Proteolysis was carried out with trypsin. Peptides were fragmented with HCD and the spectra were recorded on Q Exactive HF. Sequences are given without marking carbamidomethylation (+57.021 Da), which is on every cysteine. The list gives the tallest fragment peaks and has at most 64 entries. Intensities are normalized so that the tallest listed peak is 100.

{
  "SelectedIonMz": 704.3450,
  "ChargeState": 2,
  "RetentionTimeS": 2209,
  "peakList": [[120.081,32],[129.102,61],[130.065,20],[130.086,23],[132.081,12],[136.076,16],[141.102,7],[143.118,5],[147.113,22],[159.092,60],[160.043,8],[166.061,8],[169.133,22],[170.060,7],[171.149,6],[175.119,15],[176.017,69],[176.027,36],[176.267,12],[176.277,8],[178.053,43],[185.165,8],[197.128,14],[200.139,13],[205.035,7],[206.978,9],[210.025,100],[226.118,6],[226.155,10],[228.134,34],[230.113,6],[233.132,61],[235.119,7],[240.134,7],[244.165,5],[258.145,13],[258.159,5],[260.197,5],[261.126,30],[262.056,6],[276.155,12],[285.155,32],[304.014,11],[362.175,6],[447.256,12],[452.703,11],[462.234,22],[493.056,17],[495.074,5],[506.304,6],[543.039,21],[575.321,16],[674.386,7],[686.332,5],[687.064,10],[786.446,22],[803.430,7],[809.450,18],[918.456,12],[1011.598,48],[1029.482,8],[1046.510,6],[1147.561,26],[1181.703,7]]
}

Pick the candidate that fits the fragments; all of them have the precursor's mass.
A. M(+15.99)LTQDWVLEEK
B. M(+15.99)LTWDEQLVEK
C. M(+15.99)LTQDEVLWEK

The peptide is M(+15.99)LTQDEVLWEK (C).

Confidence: 0.99
Peak annotations: y1-H2O (129.10) | a2 (233.13) | imm W (159.09) | b2 (261.13) | y9 (1147.56) | y1-NH3 (130.09) | y1 (147.11) | y3 (462.23) | y4 (575.32) | b2-CH4SO (197.13) | y2-H2O (258.15) | y7 (918.46) | y2 (276.16) | y8-NH3 (1029.48) | y5 (674.39) | y6 (803.43) | y8 (1046.51) | b3 (362.18)